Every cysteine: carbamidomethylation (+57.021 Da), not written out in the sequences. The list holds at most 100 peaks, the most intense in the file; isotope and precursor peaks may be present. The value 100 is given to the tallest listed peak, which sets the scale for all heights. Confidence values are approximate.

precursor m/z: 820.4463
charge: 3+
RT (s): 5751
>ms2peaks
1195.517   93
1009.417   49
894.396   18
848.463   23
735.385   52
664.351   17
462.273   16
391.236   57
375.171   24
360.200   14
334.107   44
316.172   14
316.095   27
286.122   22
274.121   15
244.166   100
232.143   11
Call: ATMALTLGGTAYAIYLLAMAAFPK
ID confidence: very likely, 90%
Lower-ranked matches: none
Molecular formula: C115H183N25O30S2 | Monoisotopic mass: 2458.3004 Da | Matched intensity: 53% | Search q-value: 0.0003 | Source protein: Cytochrome c oxidase subunit 7A2, mitochondrial (Cox7a2, P48771) | Protein positions: 57-80 | Taxon: Mus musculus | Observed mass: 2458.317 Da | Residues whose order the peaks leave open: A1-A4, L5-L17, M19-A20, P23-K24
Fragment ions: 244.166: y2, 391.236: y3, 735.385: y7, 375.171: b4, 286.122: b3-H2O, 664.351: y6, 462.273: y4, 274.121: int. AMA, 316.172: int. MAL

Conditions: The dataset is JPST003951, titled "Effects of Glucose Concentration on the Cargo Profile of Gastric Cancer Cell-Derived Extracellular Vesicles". organism=Mus musculus. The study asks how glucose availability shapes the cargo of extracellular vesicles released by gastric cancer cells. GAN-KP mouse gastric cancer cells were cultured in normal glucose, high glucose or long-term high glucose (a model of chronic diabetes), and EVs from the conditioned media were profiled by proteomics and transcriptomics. Experimental condition: strain: GAN-KP gastric cancer cells; material: extracellular vesicles from conditioned medium. Enzyme used for proteolysis: trypsin. Spectrometer: Q Exactive.